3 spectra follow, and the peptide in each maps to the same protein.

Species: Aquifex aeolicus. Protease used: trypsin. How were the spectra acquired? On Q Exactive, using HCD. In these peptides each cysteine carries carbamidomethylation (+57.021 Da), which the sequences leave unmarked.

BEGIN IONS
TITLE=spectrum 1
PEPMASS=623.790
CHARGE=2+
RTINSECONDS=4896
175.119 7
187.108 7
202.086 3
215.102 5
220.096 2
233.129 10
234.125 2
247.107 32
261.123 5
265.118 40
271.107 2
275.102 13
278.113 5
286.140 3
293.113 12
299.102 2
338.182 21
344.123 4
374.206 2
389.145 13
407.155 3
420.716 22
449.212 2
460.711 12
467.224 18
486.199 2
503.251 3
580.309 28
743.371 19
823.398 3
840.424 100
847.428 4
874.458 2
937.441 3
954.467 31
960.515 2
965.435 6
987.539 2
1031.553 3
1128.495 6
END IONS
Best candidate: EYNPYLEYR (99%)
Matched peaks: 175.119 -> y1 | 233.129 -> internal-PY-CO | 261.123 -> internal-PY | 265.118 -> a2 | 275.102 -> b2-H2O | 278.113 -> internal-YN | 293.113 -> b2 | 338.182 -> y2 | 374.206 -> internal-PYL | 389.145 -> b3-H2O | 407.155 -> b3 | 420.716 -> y6²⁺ | 449.212 -> y3-H2O | 467.224 -> y3 | 486.199 -> b4-H2O | 503.251 -> internal-PYLE | 580.309 -> y4 | 743.371 -> y5 | 823.398 -> y6-NH3 | 840.424 -> y6 | 937.441 -> y7-NH3 | 954.467 -> y7
Apparently also in the isolation window: DVAIEFHSLSK (2+, m/z 623.33): 215.102 -> b2 | 286.140 -> b3 | 847.428 -> y7 | 960.515 -> y8 | 1031.553 -> y9

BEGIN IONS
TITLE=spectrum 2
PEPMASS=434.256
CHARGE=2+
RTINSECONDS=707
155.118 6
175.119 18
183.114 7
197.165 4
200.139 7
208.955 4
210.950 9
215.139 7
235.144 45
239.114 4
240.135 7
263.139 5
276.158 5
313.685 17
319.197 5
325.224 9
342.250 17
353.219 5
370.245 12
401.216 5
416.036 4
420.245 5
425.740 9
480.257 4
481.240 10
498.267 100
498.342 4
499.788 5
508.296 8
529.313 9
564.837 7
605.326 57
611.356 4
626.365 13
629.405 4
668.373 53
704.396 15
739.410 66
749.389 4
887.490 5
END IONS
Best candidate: KAGIPPER (99%)
Matched peaks: 175.119 -> y1 | 183.114 -> b2-NH3 | 200.139 -> b2 | 240.135 -> b3-NH3 | 342.250 -> a4 | 353.219 -> b4-NH3 | 370.245 -> b4 | 401.216 -> y3 | 425.740 -> p-NH3²⁺ | 480.257 -> y4-H2O | 481.240 -> y4-NH3 | 498.267 -> y4 | 611.356 -> y5 | 668.373 -> y6 | 739.410 -> y7

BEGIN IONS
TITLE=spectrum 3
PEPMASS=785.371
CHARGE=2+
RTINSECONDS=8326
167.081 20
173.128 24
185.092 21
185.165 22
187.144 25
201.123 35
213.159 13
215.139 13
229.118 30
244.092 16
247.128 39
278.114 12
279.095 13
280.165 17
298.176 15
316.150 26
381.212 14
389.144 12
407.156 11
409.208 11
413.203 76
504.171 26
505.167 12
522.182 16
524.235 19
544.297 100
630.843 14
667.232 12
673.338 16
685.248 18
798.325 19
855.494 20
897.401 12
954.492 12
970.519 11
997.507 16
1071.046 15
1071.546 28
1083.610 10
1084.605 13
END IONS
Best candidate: ENYDYIVEPSLDI (99%)
Matched peaks: 229.118 -> y2-H2O | 244.092 -> b2 | 247.128 -> y2 | 280.165 -> internal-PSL-H2O | 298.176 -> internal-PSL | 316.150 -> internal-SLD | 389.144 -> b3-H2O | 407.156 -> b3 | 413.203 -> internal-VEPS | 504.171 -> b4-H2O | 522.182 -> b4 | 544.297 -> y5 | 667.232 -> b5-H2O | 673.338 -> y6 | 685.248 -> b5 | 798.325 -> b6 | 897.401 -> b7

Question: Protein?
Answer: Diaminopimelate decarboxylase (lysA, O67262).

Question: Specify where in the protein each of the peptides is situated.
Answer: EYNPYLEYR (6-14), KAGIPPER (96-103), ENYDYIVEPSLDI (408-420).

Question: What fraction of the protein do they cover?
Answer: The peptides cover 30 of the 420 residues, i.e. 7%.